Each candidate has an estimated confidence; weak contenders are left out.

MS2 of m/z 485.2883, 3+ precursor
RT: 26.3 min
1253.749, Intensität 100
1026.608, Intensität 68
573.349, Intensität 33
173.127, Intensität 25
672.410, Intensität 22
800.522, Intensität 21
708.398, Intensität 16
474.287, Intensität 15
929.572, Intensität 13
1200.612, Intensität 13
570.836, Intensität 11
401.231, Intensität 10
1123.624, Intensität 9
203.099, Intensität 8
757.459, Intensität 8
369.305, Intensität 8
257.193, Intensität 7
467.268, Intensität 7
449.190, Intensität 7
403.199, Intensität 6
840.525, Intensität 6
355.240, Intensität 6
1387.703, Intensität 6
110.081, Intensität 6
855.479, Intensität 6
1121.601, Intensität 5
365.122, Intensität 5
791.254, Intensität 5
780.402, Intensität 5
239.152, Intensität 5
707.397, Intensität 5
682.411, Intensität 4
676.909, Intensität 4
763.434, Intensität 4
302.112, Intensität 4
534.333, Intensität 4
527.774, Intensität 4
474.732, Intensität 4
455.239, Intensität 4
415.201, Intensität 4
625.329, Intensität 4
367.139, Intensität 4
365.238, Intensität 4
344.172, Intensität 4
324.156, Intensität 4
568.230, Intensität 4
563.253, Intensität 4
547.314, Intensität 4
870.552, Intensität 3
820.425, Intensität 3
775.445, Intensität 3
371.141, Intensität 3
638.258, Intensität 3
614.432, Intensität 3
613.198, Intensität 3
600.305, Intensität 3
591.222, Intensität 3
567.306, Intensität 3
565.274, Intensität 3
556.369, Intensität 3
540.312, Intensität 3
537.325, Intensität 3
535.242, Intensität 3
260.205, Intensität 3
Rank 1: TVINPEKVVIRW (prob. 0.99)
Mods: none; Share of listed intensity explained: 56%; Bond coverage: 9 of 11; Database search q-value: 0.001; Protein: Tandem C2 domains nuclear protein (TC2N, Q8N9U0); Protein positions: 473-484; Species: Homo sapiens; Order taken from the database: I10-W12
Peak labels:
  1253.749 y10
  1026.608 y8
  573.349 y4
  173.127 a2
  672.410 y5
  800.522 y6
  474.287 y3
  929.572 y7
  570.836 y9(2+)
  1123.624 y9-NH3
  676.909 y11(2+)
  344.172 y2-NH3

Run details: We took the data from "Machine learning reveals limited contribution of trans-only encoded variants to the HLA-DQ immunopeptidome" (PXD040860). The sample originates from Homo sapiens. Recorded for this sample: run type: fraction series; strain: IHW09052; material: HLA-homozygous B lymphoblastoid cells; medium: RPMI with 15% fetal bovine serum and sodium pyruvate; extract: HLA-DQ-bound peptides (SPVL3 antibody affinity eluate); fraction: RP-HPLC fraction 23. These peptides were analyzed without prior protease digestion. Mass spectrometer used: TripleTOF 5600.